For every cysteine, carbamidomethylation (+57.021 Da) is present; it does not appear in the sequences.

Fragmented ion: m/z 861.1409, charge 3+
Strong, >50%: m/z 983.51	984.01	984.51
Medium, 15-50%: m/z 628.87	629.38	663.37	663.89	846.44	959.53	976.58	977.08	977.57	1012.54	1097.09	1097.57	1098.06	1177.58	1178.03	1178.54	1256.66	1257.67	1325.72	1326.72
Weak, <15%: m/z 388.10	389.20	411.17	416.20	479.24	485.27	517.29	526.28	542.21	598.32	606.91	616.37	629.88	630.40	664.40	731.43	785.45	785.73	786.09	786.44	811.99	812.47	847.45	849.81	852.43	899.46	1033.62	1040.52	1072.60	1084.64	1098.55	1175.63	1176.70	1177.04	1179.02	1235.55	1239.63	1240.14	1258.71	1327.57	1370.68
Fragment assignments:
b17^2+	984.01
y12	1256.66
y18^2+	976.58
y12 13C	1257.67
b11	1325.72
y12^2+	628.87
y9	959.53
y20^2+	1097.57
b11^2+	663.37
y8	846.44
b11 13C	1326.72
b14^2+	811.99
y8 13C	847.45
y10	1072.60
b21^2+	1175.63
y6	616.37
y6-H2O	598.32
b10^2+	606.91
b9	1084.64
y7	731.43
y4	416.20
b3	389.20
y12-NH3	1239.63
Likeliest peptide: FLQQLPNRSQIPSLLDDVTLAGR [98%]
Theoretical neutral mass: 2580.4024 Da | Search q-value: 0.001 | Source protein: Pilus assembly protein PilO (BAE27_14550, A0A1E7YUK2)

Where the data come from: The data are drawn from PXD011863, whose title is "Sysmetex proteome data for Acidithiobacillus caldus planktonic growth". Species of origin: Acidithiobacillus caldus. Recorded for this sample: material: planktonic cells. Digestion of the proteins employed trypsin. Instrument of acquisition: LTQ Orbitrap Elite. The fragment scans are low resolution (about ±0.5 m/z).